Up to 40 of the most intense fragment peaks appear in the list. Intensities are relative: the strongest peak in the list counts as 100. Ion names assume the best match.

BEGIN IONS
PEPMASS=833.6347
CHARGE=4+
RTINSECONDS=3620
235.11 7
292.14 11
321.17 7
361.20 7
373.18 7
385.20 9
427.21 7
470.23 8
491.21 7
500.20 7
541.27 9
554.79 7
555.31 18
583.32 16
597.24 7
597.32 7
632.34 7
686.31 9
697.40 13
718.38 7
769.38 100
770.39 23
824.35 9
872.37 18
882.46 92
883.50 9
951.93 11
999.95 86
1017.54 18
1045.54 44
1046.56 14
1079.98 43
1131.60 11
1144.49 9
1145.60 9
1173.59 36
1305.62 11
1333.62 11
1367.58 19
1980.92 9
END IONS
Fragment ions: 769.38 (b7), 882.46 (b8), 999.95 (y16^2+), 1045.54 (b9), 1079.98 (y17^2+), 1173.59 (b10), 1367.58 (y10), 1017.54 (a9), 872.37 (y6), 583.32 (b5), 1305.62 (a11), 1333.62 (b11), 1980.92 (y16-H2O), 385.20 (b7^2+), 1145.60 (a10), 470.23 (b4), 235.11 (int(FS)), 373.18 (b3)
First choice: RSEPIADLYQC(cam)PSGFSRPNHFWSTC(cam)YR - probable, 90%
Formula: C147H211N43O43S2
Calculated mass: 3330.5087 Da
Precursor mass error: +0.3 ppm
Share of listed intensity explained: 72%
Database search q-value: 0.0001
Protein: C-type lectin domain-containing protein (GSONMT00064360001, A0A060W1N4)
Location: 39-65
Order not shown by the fragments: R1-E3, A6-D7, P12-R17, P18-F21, W22-R27

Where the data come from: Species: Oncorhynchus mykiss. Conditions of this sample: material: posterior intestinal mucosa; treatment: Yersinia ruckeri biotype 1 (CSF007-82) bath exposure; time: 3 days post exposure; extract: FASP tryptic digest. For digestion, trypsin was used. Note that the instrument was TripleTOF 5600.